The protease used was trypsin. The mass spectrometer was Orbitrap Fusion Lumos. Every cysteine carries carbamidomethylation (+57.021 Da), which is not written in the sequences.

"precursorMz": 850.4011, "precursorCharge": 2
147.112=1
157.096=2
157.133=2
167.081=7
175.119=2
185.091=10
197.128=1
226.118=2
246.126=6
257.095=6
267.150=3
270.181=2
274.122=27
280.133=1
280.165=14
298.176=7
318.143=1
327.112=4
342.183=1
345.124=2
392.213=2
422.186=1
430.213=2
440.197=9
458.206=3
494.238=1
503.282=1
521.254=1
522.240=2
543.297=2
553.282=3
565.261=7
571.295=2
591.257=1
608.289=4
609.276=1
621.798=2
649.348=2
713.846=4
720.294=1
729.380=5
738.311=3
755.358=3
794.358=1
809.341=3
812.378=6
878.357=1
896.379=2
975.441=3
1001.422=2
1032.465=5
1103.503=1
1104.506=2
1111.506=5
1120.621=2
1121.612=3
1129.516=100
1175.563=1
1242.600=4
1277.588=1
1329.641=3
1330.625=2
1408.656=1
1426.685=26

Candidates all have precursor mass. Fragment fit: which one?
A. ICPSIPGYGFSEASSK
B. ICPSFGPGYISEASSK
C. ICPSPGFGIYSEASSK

A, namely ICPSIPGYGFSEASSK. b and y ions with a match: 18 for A, 11 for B and 11 for C.

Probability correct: 99%
Annotation: y1 = 147.112, internal PS-28 = 157.096, internal PS-18 = 167.081, internal PS = 185.091, a2 = 246.126, b2 = 274.122, internal PSI-18 = 280.165, internal PSI = 298.176, internal PGY = 318.143, internal CPS-18 = 327.112, internal CPS = 345.124, y4 = 392.213, a4 = 430.213, b4-18 = 440.197, b4 = 458.206, y5 = 521.254, a5 = 543.297, b5-18 = 553.282, y11^2+ = 565.261, b5 = 571.295, y6-17 = 591.257, y6 = 608.289, y12^2+ = 621.798, y14^2+ = 713.846, y7 = 755.358, y8 = 812.378, y9 = 975.441, y10 = 1032.465, y11-18 = 1111.506, y11 = 1129.516, y12 = 1242.600, y13 = 1329.641, y14 = 1426.685